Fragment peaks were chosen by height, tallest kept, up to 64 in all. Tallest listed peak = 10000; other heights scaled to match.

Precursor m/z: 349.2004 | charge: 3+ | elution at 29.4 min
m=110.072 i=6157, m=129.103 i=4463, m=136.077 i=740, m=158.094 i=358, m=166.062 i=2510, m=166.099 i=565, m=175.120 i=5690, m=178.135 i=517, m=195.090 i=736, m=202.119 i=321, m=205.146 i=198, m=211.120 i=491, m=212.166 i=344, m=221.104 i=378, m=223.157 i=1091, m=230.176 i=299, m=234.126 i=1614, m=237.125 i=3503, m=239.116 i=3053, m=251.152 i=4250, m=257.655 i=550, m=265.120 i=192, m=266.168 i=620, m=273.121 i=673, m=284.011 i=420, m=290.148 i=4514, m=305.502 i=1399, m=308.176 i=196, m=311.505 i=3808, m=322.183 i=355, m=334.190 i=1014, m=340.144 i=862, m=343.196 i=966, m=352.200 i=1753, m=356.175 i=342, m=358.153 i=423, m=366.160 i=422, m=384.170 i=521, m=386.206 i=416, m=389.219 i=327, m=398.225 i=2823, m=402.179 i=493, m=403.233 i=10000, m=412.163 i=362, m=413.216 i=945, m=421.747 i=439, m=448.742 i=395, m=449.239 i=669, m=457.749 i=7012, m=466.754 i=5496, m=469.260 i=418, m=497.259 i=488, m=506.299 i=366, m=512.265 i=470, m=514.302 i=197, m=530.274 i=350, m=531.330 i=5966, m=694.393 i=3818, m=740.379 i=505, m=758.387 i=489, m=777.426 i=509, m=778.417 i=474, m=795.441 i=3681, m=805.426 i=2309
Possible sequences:
- IHTYKLDR	99%
Monoisotopic mass: 1044.5716 Da
Intensity explained: 79%
Bonds covered: 7 of 7
Identified fragments:
110.072  Imm-H
136.077  Imm-Y
158.094  y1-NH3
175.120  y1
202.119  y3(2+)
211.120  int HT-CO
221.104  int HT-H2O
223.157  a2
237.125  int TY-CO
239.116  int HT
251.152  b2
257.655  y4-NH3(2+)
265.120  int TY
266.168  y4(2+)
273.121  y2-NH3
290.148  y2
311.505  y7(3+)
322.183  b5(2+)
334.190  b3-H2O
343.196  precursor-H2O(3+)
352.200  b3
384.170  int HTY-H2O
386.206  y3-NH3
389.219  y6-H2O(2+)
398.225  y6(2+)
402.179  int HTY
403.233  y3
457.749  y7-H2O(2+)
466.754  y7(2+)
497.259  b4-H2O
506.299  int TYKL
514.302  y4-NH3
530.274  int HTYK
531.330  y4
694.393  y5
777.426  y6-H2O
778.417  y6-NH3
795.441  y6

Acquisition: Species sampled: Homo sapiens. These are HCD spectra.